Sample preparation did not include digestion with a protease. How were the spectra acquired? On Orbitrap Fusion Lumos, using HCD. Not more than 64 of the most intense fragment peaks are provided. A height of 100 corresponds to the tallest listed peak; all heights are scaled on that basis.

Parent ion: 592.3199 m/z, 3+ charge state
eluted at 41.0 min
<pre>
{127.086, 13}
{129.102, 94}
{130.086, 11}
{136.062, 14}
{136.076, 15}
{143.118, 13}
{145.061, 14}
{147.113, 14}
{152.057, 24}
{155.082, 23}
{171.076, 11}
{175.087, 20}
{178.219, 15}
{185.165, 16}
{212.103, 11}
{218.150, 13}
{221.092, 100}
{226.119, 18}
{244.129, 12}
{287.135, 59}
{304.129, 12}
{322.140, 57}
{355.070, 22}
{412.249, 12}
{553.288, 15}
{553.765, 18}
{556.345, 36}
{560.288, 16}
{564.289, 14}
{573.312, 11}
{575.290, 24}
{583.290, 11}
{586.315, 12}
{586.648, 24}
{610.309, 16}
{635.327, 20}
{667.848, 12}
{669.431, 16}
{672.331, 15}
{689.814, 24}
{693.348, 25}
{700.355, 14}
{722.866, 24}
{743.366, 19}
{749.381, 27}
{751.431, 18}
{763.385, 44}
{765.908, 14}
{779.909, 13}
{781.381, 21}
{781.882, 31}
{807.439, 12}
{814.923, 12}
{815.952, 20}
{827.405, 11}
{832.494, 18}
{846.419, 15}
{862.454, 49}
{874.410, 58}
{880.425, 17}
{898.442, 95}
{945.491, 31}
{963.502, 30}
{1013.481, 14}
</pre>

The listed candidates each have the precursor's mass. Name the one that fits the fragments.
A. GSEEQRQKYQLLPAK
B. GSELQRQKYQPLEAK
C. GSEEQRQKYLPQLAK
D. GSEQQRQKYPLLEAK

The answer is C, GSEEQRQKYLPQLAK. Matched b and y ions stand at 9 for A, 6 for B, 12 for C and 6 for D.

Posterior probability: 99%
Identified fragments: [(147.113, "y1"), (218.150, "y2"), (556.345, "y5"), (669.431, "y6"), (832.494, "y7"), (751.431, "y12++"), (815.952, "y13++"), (573.312, "y14+++"), (145.061, "b2"), (553.765, "b9++"), (610.309, "b10++"), (722.866, "b12++"), (814.923, "b14++"), (129.102, "y1-H2O"), (130.086, "y1-NH3"), (807.439, "y13-NH3++"), (586.315, "precursor-H2O+++"), (586.648, "precursor-NH3+++"), (136.076, "imm. Y")]